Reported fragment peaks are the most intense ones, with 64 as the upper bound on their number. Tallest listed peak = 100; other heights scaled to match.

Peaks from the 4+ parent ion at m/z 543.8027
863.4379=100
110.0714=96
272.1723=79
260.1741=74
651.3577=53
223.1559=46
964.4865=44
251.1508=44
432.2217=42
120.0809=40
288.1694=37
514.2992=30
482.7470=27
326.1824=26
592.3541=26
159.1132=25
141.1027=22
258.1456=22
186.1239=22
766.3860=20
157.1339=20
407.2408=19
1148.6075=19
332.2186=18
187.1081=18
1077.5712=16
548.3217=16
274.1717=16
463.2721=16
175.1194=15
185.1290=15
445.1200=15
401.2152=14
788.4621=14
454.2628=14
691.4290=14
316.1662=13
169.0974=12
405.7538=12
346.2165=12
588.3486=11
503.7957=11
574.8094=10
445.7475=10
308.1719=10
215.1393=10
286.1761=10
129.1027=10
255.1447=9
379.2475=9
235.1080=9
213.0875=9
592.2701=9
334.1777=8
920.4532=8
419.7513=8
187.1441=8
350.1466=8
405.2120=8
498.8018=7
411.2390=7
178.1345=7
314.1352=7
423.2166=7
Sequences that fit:
#1 HLGVK[+57.0215]VFSVAITPDHLEPR (0.90)
Modified residues: carbamidomethylation on K5 | Mass error: -1.6 ppm | Explained intensity: 82% | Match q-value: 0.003 | Protein: Collagen alpha-1(VI) chain (COL6A1, P12109) | Position in protein: 181-199 | Neutral mass: 2171.182 Da | Order taken from the database: H1-L2
Annotation: 863.4379: y7 | 110.0714: Imm-H | 272.1723: y2 | 651.3577: y5 | 223.1559: a2 | 964.4865: y8 | 251.1508: b2 | 432.2217: y7(2+) | 120.0809: Imm-F | 288.1694: b5-NH3(2+) | 514.2992: y4 | 482.7470: y8(2+) | 326.1824: y5(2+) | 592.3541: b5 | 159.1132: internal SV-CO | 258.1456: internal SVA | 766.3860: y6 | 157.1339: internal AI-CO | 407.2408: b4 | 1148.6075: y10 | 187.1081: internal SV | 1077.5712: y9 | 548.3217: b10(2+) | 463.2721: b8(2+) | 175.1194: y1 | 185.1290: internal AI | 401.2152: y3 | 454.2628: b8-H2O(2+) | 691.4290: b6 | 316.1662: internal VFS-H2O | 169.0974: internal SV-H2O | 346.2165: b6(2+) | 503.7957: b9-H2O(2+) | 574.8094: y10(2+) | 308.1719: b3 | 215.1393: internal IT | 286.1761: internal AIT | 255.1447: y2-NH3 | 379.2475: a4 | 235.1080: internal FS | 213.0875: internal PD | 592.2701: internal PDHLE | 334.1777: internal VFS | 419.7513: b7(2+) | 187.1441: internal IT-CO | 350.1466: internal PDH | 405.2120: internal FSVA | 411.2390: b7-NH3(2+) | 314.1352: internal TPD | 423.2166: y7-H2O(2+)

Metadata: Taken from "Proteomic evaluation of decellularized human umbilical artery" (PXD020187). The biological material was derived from Homo sapiens. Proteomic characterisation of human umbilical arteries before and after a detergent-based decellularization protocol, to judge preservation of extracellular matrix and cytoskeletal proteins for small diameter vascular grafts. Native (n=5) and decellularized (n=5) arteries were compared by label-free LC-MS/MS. Sample conditions: material: umbilical artery; treatment: decellularized (CHAPS then SDS detergent). Enzymatic digestion was performed using trypsin. Peptides were fragmented with HCD and the spectra were recorded on LTQ.